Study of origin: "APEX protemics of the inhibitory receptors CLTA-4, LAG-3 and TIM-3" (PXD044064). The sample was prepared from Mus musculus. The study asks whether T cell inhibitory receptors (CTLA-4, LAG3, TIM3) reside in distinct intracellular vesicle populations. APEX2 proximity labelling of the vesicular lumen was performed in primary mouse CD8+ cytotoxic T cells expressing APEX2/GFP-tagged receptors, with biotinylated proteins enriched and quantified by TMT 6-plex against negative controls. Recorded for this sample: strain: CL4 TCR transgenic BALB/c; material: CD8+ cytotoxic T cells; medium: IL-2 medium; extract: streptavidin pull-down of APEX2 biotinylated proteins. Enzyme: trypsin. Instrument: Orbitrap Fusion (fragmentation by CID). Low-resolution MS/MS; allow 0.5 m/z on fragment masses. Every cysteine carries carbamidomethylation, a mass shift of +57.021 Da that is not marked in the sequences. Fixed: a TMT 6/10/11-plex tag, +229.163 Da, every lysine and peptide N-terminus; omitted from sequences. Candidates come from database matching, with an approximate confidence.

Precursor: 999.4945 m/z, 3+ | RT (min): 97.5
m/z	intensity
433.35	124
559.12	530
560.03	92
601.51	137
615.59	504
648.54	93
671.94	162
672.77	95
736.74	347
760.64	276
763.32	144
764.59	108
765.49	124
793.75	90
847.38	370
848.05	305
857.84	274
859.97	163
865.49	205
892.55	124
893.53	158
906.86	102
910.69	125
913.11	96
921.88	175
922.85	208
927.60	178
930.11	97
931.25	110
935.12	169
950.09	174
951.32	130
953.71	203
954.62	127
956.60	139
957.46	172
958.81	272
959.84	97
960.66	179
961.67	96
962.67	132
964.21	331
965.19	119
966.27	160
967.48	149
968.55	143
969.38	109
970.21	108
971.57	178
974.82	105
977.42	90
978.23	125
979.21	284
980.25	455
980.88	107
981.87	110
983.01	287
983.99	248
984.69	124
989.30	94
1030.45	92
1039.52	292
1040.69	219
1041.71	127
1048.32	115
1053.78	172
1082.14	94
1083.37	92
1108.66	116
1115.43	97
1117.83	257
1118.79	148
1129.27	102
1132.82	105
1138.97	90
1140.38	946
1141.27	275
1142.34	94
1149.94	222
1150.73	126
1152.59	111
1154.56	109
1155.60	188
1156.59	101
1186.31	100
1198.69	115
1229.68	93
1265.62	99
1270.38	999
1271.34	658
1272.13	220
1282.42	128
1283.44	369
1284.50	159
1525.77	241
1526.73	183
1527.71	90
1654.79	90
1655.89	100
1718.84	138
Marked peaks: 433.35 -> y2 +GK, 648.54 -> y5 +SGA, 892.55 -> y7 +ES[Formyl], 1039.52 -> y8 +F, 1154.56 -> y9 +D, 1283.44 -> y10 +E, 1525.77 -> y13 +GGQ, 1654.79 -> y14 +E, 1198.69 -> y20(2+), 601.51 -> b3 +EIE, 865.49 -> b5 +TY, 559.12 -> b7(2+) +HN, 1229.68 -> b8 +L, 615.59 -> b8(2+), 671.94 -> b9(2+) +L, 736.74 -> b10(2+) +E, 921.88 -> b14(2+), 1117.83 -> b17(2+) +DFE, 1265.62 -> y10-H2O, 847.38 -> b5-H2O, 763.32 -> y6 or y13(2+), 1040.69 -> y8+i, 1284.50 -> y10+i, 1526.73 -> y13+i, 1655.89 -> y14+i
Potential peptides:
1. EIETYHNLLEGGQEDFES[Formyl]SGAGK (75%)
2. EIETYHNLLEGGQEDFESS[Formyl]GAGK (10%)
These differ only in where the modification sits.
Taxon: Homo sapiens
Precursor neutral mass: 2995.462 Da